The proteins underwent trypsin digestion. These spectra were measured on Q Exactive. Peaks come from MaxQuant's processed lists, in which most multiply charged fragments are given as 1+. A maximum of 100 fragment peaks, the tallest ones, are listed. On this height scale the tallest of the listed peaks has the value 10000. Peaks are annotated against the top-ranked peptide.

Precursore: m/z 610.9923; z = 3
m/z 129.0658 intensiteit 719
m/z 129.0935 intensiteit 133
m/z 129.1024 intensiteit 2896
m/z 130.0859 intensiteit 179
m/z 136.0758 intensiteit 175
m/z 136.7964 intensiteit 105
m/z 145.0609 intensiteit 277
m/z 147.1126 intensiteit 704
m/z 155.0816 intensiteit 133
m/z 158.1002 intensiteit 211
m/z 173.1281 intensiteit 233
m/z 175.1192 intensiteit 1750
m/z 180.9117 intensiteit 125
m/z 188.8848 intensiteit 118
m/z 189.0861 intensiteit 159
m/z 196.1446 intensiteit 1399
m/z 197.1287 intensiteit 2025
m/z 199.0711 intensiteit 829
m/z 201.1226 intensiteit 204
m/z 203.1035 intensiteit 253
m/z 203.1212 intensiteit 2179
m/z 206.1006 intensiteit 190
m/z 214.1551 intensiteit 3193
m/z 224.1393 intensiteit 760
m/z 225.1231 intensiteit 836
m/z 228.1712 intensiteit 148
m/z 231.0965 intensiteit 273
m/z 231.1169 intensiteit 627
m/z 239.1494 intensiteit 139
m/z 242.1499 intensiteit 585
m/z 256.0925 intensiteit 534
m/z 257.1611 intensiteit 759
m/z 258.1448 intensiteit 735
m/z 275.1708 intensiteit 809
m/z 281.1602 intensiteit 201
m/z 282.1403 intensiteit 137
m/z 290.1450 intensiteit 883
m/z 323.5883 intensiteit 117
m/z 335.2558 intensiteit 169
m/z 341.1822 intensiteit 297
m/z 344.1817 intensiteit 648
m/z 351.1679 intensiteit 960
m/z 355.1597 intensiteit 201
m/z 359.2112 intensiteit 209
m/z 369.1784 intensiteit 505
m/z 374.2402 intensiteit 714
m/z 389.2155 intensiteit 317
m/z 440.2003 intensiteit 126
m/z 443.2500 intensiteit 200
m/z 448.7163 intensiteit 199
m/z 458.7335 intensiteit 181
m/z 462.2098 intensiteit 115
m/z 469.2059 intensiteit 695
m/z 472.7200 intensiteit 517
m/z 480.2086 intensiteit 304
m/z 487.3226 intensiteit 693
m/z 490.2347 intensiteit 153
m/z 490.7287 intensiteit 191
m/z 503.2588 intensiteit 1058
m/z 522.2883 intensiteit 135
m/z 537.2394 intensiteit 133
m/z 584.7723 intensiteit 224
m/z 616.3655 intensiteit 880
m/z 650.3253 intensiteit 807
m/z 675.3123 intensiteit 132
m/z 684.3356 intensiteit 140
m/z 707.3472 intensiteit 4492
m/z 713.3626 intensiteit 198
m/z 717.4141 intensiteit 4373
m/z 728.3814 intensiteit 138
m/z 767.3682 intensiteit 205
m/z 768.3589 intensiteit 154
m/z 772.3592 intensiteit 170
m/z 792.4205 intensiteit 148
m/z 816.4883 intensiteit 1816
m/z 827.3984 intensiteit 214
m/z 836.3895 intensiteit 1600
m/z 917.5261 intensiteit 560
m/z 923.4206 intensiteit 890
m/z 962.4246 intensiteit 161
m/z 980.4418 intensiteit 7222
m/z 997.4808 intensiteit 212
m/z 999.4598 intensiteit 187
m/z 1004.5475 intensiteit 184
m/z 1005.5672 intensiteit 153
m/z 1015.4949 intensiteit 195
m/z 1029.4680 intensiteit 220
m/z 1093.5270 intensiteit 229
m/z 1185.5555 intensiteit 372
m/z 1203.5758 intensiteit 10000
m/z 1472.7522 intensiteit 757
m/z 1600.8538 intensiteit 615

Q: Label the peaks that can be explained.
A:
- y6, 717.4141
- y1-H2O, 129.1024
- a2, 203.1212
- y7, 816.4883
- y5, 616.3655
- y2, 275.1708
- y2-H2O, 257.1611
- y14, 1472.7522
- y2-NH3, 258.1448
- y3, 374.2402
- y1, 147.1126
- internal PGAEN, 469.2059
- y4, 487.3226
- internal TEL, 344.1817
- b2, 231.1169
- y15, 1600.8538
- y8, 917.5261
- b8, 827.3984
- b10-H2O, 997.4808
- b3, 359.2112
- internal PGAE, 355.1597
- internal VTEL, 443.2500
- b9-H2O²⁺, 448.7163
- b7, 713.3626
- b10, 1015.4949
- y9, 1004.5475
- y1-NH3, 130.0859
- y15-NH3²⁺, 792.4205

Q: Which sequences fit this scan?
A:
1. MVKPGAENSTVTELVQK (99%)

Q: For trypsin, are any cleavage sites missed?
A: None present.

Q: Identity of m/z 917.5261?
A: The peak at m/z 917.5261 belongs to y8, i.e. the last 8 residues (TVTELVQK), charge 1+.

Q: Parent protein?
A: Peptidase M24 domain-containing protein (NEMVEDRAFT_v1g171629, A7SKM1), residues 160 to 176.

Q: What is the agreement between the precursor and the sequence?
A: m/z calculated: 610.9925. Resulting error: -0.3 ppm.